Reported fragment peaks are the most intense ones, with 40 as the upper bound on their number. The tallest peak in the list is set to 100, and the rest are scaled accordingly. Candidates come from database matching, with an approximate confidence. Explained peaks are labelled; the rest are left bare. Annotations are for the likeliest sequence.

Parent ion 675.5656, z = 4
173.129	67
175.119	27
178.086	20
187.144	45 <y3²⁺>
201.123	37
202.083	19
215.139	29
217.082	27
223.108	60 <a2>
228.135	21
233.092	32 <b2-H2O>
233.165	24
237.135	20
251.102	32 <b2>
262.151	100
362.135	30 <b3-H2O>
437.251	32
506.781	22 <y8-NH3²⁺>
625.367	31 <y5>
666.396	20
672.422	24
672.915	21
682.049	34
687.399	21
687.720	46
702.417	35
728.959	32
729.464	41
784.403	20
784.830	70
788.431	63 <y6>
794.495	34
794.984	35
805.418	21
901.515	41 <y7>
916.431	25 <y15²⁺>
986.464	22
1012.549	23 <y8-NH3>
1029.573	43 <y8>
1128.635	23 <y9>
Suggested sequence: YSELSC[+57.0215]KPC[+57.0215]EEGMVQIYHDLLK
Assignment confidence: 90%
Modified residues: carbamidomethylation on C6 and carbamidomethylation on C9
Elemental formula: C117H183N29O38S3
Bond coverage: 8 of 21
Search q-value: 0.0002
From protein: Prostate and testis expressed 2 (M3Y592)
Location: 81-102
Measured neutral mass: 2698.233 Da
Order not shown by the fragments: Y1-S2, E3-K7, P8-M13, H18-D19, L20-K22

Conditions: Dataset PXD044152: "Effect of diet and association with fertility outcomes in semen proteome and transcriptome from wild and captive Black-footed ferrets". Organism(s): Mustela nigripes. Sample conditions: material: semen (pooled by diet group); method: C18 nanoLC 60 min, Orbitrap Exploris 480, data-dependent acquisition. The peptides come from proteins digested with trypsin.